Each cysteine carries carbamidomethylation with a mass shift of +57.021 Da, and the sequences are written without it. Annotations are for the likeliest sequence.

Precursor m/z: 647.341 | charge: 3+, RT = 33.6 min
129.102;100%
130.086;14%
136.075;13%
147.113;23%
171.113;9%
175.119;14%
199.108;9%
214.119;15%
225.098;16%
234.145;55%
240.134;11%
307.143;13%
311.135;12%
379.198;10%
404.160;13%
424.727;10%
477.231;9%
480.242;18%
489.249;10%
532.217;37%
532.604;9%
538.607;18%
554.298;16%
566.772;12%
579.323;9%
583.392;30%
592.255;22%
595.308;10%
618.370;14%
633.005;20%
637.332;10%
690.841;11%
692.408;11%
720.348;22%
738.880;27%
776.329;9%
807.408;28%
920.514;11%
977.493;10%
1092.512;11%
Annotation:
147.113: y1 +K
234.145: y2 +S
477.231: y4 +QD
592.255: y5 +D
720.348: y6 +K
424.727: y7^2 +K
977.493: y8 +E
489.249: y8^2
1092.512: y9 +D
738.880: y13^2
807.408: y14^2 +H
538.607: y14^3
595.308: y16^3 +GI
214.119: b2 +[Carbamyl]-LG
130.086: y1-NH3
480.242: y8-H2O^2
129.102: a1
171.113: int(GI)
225.098: int(HS)
Assignment: [Carbamyl]-LGIHSALLDEKKDQDSK [confident]
Chemical formula: C82H138N24O30 | Theoretical neutral mass: 1939.0011 Da | Bond coverage: 12 of 16 | Neutral mass: 1939.001 Da | Order taken from the database: S5-L8, Q14-D15

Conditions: The origin of the sample is Homo sapiens. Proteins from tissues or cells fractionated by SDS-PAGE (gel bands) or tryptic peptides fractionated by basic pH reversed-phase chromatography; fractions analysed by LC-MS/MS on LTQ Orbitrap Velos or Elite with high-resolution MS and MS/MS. Conditions of this sample: clinical group: histologically normal; time: fetal; material: testis; extract: basic reversed-phase peptide fractionation; method: basic reversed-phase fractionation, LTQ Orbitrap Elite; fraction: 06. The peptides come from proteins digested with trypsin. Fragmentation: HCD.